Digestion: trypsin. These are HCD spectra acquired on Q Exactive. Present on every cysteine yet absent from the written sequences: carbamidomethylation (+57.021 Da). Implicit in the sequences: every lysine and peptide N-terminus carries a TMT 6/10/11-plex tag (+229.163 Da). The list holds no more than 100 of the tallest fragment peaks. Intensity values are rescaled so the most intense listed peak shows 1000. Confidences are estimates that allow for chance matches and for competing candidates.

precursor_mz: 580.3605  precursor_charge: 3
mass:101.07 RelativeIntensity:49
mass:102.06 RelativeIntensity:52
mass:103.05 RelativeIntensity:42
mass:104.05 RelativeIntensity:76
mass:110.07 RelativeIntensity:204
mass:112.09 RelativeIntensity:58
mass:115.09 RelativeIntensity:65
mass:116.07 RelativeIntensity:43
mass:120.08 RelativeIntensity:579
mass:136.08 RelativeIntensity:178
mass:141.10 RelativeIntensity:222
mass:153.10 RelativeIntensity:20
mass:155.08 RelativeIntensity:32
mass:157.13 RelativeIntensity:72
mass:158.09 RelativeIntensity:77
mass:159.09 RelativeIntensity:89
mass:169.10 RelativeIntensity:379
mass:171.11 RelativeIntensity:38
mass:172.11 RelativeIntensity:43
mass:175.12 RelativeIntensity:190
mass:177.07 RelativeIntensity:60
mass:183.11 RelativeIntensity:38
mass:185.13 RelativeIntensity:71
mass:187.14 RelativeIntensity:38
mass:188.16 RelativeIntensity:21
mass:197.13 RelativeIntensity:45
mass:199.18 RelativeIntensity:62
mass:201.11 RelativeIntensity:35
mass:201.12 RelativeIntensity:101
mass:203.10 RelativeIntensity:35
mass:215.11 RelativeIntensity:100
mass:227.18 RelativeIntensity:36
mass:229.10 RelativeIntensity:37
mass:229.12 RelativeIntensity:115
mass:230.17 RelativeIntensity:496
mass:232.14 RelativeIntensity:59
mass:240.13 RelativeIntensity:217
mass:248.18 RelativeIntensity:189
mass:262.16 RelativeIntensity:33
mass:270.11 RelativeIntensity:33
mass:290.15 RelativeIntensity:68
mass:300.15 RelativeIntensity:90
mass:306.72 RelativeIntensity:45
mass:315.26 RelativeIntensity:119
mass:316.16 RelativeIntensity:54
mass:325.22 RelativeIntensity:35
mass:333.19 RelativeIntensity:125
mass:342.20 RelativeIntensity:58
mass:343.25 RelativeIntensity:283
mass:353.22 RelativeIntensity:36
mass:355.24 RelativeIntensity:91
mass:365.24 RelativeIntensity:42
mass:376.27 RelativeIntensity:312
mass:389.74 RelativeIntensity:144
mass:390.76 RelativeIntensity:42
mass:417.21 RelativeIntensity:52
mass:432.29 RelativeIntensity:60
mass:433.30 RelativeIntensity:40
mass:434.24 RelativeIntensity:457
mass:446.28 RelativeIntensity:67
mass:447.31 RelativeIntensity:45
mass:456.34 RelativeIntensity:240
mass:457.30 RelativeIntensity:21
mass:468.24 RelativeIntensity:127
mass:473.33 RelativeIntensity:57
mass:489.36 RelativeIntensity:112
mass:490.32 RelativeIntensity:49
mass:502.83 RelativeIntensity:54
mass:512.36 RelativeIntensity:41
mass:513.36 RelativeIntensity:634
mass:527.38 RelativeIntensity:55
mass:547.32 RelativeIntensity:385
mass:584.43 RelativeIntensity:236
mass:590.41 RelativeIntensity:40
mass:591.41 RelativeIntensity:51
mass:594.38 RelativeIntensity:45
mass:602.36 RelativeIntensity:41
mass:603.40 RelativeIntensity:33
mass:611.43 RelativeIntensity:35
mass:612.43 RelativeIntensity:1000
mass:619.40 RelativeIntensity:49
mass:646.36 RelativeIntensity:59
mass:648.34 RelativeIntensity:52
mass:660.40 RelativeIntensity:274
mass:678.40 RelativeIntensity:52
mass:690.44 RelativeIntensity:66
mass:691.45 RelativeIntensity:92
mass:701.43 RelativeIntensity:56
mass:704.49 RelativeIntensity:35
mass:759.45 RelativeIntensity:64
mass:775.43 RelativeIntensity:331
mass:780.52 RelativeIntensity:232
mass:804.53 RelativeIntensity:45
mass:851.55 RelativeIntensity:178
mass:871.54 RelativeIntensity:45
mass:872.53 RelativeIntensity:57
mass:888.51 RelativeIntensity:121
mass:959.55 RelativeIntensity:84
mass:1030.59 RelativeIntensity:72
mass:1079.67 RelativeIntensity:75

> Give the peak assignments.
y1 = 175.12, y2 = 232.14, y3 = 333.19, y4 = 434.24, y5 = 547.32, y6 = 660.40, y7 = 775.43, y8 = 888.51, y9 = 959.55, y10 = 1030.59, b1 = 343.25, b2 = 456.34, b3 = 513.36, b4 = 612.43, b6 = 780.52, b7 = 851.55, b9 = 1079.67, y1-NH3 = 158.09, y2-NH3 = 215.11, y3-NH3 = 316.16, y4-NH3 = 417.21, a1 = 315.26, a4 = 584.43, int PA-CO = 141.10, int AL-CO = 157.13, int PA = 169.10, int IG = 171.11, int AL = 185.13, int VP = 197.13, int LI-CO = 199.18, int LD-CO = 201.12, int TT = 203.10, int LI = 227.18, int LD = 229.12, int PAA = 240.13, int ALD = 300.15, int LDL = 342.20, int PAAL = 353.22, int PAALD = 468.24, immonium R-NH3 = 112.09, tag ion = 230.17

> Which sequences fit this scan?
LIGVPAALDLITTGR (confidence 0.99)

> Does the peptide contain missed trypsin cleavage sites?
No missed cleavages.